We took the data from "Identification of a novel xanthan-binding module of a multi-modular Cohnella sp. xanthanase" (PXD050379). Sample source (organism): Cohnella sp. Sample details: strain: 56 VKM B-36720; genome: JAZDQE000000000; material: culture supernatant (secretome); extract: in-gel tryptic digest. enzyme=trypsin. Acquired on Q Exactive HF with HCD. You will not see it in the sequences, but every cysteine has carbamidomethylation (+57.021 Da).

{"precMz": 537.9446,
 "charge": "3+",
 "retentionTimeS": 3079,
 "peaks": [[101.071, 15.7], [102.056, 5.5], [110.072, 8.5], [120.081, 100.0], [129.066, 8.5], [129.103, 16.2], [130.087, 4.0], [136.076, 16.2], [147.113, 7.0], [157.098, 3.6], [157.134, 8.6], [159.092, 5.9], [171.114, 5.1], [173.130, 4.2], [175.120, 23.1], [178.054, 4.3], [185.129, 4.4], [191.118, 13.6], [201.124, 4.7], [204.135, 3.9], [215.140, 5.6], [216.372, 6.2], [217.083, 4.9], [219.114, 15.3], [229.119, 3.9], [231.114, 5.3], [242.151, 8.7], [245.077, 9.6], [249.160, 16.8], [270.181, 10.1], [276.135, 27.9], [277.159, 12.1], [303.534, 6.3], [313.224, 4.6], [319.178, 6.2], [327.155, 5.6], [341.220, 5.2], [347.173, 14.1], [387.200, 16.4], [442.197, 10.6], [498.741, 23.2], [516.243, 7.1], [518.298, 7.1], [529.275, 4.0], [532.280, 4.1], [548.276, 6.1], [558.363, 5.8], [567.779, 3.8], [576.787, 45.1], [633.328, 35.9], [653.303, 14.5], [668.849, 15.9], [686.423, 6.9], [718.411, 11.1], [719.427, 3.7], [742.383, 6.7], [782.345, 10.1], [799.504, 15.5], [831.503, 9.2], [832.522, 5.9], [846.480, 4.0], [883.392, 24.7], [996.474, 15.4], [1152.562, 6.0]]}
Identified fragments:
175.120,y1+ +R
387.200,y3+ +PD
516.243,y4+ +E
653.303,y5+ +H
327.155,y5++
782.345,y6+ +E
883.392,y7+ +T
442.197,y7++
996.474,y8+ +L
498.741,y8++
548.276,y9++ +V
1152.562,y10+ +G
576.787,y10++
633.328,y11++ +L
668.849,y12++ +A
742.383,y13++ +F
129.066,b2+ +GA
276.135,b3+ +F
347.173,b4+ +A
567.779,y10-H2O++
101.071,a2+
319.178,a4+
129.103,int GV-CO
157.098,int GV
157.134,int AL-CO
171.114,int LG
185.129,int AL
191.118,int AF-CO
215.140,int LT
219.114,int AF
242.151,int ALG
270.181,int LGV
341.220,int ALGV
102.056,imm(E)
110.072,imm(H)
120.081,imm(F)
Ranking: {"GAFALGVLTEHEPDR": 0.99}
Mods: none
Formula: C71H110N20O23
Calculated monoisotopic mass: 1610.8053 Da
Error: +4.2 ppm
Explained intensity: 74%
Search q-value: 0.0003
Protein match: Glutamine--fructose-6-phosphate aminotransferase [isomerizing] (glmS, A0ABT6T9G9)
Location: 154-168